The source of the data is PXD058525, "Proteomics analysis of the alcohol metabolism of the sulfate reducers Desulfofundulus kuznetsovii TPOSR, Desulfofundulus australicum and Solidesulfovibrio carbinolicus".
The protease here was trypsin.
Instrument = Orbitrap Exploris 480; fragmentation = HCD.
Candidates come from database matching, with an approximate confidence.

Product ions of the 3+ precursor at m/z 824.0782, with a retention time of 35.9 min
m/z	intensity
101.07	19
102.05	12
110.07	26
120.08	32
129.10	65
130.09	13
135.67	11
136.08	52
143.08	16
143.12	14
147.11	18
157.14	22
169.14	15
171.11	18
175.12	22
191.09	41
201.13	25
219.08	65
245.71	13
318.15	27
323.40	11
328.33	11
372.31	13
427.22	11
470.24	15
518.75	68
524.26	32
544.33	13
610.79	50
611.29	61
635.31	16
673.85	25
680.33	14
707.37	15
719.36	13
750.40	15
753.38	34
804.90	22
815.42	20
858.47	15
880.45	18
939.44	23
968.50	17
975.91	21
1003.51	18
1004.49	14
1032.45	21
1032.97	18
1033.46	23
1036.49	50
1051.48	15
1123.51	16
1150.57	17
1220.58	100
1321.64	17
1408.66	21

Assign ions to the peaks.
175.12 y1; 524.26 y4; 611.29 y5; 753.38 y7; 939.44 y9; 1036.49 y10; 518.75 y10(2+); 1123.51 y11; 1220.58 y12; 610.79 y12(2+); 1321.64 y13; 1408.66 y14; 804.90 y16(2+); 1003.51 y20(2+); 219.08 b2; 318.15 b3; 635.31 b6; 191.09 a2; 143.08 internal AA; 143.12 internal GL-28; 171.11 internal GL; 201.13 internal SL; 101.07 immonium Q; 102.05 immonium E; 110.07 immonium H; 120.08 immonium F

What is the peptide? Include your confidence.
- SMVFGLVQSLSTPSPGEAASPHDR (confidence 0.99)